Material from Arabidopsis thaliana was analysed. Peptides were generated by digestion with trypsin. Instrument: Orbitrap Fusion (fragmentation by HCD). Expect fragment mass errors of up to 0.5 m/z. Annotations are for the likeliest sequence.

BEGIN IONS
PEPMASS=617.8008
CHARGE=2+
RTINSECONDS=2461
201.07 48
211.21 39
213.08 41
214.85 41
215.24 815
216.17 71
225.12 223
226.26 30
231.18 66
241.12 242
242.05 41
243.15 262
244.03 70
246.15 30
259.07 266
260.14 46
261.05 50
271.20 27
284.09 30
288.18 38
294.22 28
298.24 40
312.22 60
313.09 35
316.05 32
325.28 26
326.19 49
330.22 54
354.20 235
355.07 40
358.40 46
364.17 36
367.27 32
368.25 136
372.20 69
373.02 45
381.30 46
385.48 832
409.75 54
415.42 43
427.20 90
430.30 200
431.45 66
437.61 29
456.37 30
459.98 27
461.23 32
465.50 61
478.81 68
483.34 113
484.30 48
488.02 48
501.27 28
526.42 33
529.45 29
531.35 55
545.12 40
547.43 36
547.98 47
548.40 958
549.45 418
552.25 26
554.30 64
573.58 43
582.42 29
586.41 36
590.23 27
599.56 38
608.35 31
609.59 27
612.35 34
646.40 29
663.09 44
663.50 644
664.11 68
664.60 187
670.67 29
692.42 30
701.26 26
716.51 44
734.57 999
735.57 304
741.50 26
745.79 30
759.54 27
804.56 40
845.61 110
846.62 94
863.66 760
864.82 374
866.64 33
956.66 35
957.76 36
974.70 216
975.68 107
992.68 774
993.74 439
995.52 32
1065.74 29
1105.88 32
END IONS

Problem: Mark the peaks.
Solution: 385.48 [y3 +PLR] | 548.40 [y4 +Y] | 663.50 [y5 +D] | 734.57 [y6 +A] | 863.66 [y7 +E] | 992.68 [y8 +E] | 243.15 [b2 +EL] | 372.20 [b3 +E] | 501.27 [b4 +E] | 716.51 [y6-H2O] | 845.61 [y7-H2O] | 974.70 [y8-H2O] | 225.12 [b2-H2O] | 354.20 [b3-H2O] | 483.34 [b4-H2O] | 215.24 [a2] | 355.07 [b3-H2O M+1] | 484.30 [b4-H2O M+1] | 549.45 [y4 M+1] | 735.57 [y6 M+1] | 864.82 [y7 M+1] | 975.68 [y8-H2O M+1] | 993.74 [y8 M+1]

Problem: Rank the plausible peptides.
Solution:
1) ELEEADYPLR: near certain